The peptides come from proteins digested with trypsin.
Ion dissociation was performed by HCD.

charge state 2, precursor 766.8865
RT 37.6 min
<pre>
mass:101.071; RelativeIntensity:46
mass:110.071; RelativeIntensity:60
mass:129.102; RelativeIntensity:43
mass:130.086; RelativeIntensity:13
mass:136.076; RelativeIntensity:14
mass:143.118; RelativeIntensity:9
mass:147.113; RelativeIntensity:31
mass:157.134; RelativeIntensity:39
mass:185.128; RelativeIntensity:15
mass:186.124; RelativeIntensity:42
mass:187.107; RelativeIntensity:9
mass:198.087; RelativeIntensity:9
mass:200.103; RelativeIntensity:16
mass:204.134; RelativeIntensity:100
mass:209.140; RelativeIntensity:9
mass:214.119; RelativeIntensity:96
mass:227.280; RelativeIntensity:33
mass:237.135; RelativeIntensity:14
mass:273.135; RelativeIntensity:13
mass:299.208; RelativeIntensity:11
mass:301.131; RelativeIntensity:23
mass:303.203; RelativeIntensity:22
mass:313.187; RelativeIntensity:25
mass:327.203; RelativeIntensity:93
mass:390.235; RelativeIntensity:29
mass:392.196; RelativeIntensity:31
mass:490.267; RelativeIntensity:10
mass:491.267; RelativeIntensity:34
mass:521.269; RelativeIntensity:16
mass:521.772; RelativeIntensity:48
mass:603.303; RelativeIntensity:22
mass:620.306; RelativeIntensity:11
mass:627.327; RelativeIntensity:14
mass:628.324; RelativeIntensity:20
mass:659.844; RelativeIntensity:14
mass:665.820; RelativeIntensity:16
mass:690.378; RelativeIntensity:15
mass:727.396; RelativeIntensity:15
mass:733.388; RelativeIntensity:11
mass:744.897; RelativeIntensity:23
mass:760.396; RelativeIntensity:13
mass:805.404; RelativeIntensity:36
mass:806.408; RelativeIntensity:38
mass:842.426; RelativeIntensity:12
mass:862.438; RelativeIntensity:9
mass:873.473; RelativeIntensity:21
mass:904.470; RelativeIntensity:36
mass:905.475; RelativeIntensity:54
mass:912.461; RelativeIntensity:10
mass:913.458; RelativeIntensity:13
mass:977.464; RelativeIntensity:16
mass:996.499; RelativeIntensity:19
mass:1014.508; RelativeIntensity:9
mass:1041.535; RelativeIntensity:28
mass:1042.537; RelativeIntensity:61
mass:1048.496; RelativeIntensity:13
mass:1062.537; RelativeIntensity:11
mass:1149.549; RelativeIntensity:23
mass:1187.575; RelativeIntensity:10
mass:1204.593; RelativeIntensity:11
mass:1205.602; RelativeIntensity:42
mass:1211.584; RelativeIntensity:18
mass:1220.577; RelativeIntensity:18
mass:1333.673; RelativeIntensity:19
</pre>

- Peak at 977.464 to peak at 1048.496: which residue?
  The gap amounts to 71.032; the matching residue is alanine (A) at residue mass 71.037.

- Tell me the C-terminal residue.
  Lysine, i.e. K.

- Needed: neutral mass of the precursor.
  The expression (m/z − 1.00728) × 2 evaluates to 1531.758 Da.

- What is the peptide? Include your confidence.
  AIQATADELEVGMGK
ID confidence: 0.99

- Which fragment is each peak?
  101.071 immonium Q; 129.102 y1-H2O+; 130.086 y1-NH3+; 147.113 y1+; 157.134 a2+; 185.128 b2+; 186.124 y2-H2O+; 187.107 y2-NH3+; 204.134 y2+; 313.187 b3+; 392.196 y4+; 491.267 y5+; 620.306 y6+; 665.820 y13-H2O++; 733.388 y7+; 862.438 y8+; 913.458 b9+; 977.464 y9+; 1048.496 y10+; 1149.549 y11+; 1220.577 y12+

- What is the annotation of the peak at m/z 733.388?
  The annotation at m/z 733.388 is y7+, which stands for the last 7 residues (LEVGMGK), charge 1+.